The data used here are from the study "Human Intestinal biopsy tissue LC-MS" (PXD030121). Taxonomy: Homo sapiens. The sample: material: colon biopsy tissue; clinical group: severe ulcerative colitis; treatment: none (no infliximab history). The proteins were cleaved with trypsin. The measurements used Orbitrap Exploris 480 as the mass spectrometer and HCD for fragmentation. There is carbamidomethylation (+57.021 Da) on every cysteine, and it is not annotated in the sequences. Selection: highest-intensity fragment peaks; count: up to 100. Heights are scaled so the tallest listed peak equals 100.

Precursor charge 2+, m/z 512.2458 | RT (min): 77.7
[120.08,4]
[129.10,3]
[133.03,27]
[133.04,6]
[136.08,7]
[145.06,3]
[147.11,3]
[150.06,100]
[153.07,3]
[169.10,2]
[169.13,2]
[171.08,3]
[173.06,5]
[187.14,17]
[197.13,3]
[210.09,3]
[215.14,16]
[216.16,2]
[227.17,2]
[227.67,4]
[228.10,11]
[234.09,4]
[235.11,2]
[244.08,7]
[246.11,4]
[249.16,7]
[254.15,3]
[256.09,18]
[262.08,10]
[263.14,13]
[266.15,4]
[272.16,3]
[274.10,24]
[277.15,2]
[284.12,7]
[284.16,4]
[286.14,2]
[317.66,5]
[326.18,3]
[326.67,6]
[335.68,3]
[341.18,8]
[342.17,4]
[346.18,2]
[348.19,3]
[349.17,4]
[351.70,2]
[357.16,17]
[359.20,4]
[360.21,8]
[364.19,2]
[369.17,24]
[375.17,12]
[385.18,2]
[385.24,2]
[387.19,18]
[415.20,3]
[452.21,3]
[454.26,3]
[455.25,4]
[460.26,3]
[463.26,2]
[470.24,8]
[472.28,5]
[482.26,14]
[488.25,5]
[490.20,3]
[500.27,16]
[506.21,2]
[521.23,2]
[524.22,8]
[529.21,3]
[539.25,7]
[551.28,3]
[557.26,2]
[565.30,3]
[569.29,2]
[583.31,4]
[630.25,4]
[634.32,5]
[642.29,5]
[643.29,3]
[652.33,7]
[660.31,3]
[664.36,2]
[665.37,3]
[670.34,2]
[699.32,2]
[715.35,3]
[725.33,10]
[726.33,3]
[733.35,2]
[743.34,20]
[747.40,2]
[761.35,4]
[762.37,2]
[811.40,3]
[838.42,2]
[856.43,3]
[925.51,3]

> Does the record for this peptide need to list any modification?
None to report.

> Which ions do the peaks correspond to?
133.04 = immonium C(cam); 145.06 = a(2); 150.06 = y(1); 173.06 = b(2); 187.14 = int TI-CO; 197.13 = int TI-H2O; 215.14 = int TI; 227.17 = int IL; 234.09 = int CT-CO; 244.08 = int CT-H2O; 246.11 = a(3); 256.09 = b(3)-H2O; 262.08 = int CT; 263.14 = y(2); 274.10 = b(3); 346.18 = y(3)-H2O; 357.16 = int LCT-H2O; 364.19 = y(3); 369.17 = b(4)-H2O; 375.17 = int LCT; 385.24 = int GTIL; 387.19 = b(4); 472.28 = a(5); 482.26 = b(5)-H2O; 488.25 = int TILC; 500.27 = b(5); 506.21 = y(4)-H2O; 524.22 = y(4); 642.29 = b(6)-H2O; 660.31 = b(6); 733.35 = a(7); 743.34 = b(7)-H2O; 761.35 = b(7); 856.43 = b(8)-H2O

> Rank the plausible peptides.
* DGTILCTLM - 99%

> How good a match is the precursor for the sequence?
Since the calculated m/z is 512.2461, the error works out to -0.6 ppm.